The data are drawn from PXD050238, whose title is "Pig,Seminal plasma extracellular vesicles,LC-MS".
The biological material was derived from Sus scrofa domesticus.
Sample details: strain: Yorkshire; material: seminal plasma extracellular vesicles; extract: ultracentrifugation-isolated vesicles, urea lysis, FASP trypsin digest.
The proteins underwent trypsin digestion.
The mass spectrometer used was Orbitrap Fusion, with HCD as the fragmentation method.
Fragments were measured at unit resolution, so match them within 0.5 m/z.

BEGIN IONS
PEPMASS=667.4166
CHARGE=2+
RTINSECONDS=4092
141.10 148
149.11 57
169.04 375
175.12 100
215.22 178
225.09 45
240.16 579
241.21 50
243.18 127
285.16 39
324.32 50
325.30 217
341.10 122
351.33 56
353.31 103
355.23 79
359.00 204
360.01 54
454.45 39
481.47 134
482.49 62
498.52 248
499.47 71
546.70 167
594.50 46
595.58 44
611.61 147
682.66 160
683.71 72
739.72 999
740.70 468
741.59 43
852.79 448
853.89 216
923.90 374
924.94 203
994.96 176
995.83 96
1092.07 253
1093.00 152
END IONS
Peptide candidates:
#1 LEPAALGALPLLR, confident, 99%
Mods: none; Elemental formula: C62H108N16O16; Backbone bonds with an ion: 9 of 12; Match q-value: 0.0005; Precursor neutral mass: 1332.819 Da; Order not fixed by the main ion series: L1-E2, P10-L12
What each peak is: 739.72 = y7, 740.70 = y7 isotope, 852.79 = y8, 923.90 = y9, 1092.07 = y11, 498.52 = y4, 853.89 = y8 isotope, 924.94 = y9 isotope, 215.22 = a2, 994.96 = y10, 546.70 = y11^2, 682.66 = y6, 1093.00 = y11 isotope, 611.61 = y5, 481.47 = y4-NH3, 243.18 = b2, 175.12 = y1, 995.83 = y10 isotope, 683.71 = y6 isotope, 499.47 = y4 isotope, 594.50 = y5-NH3, 454.45 = a5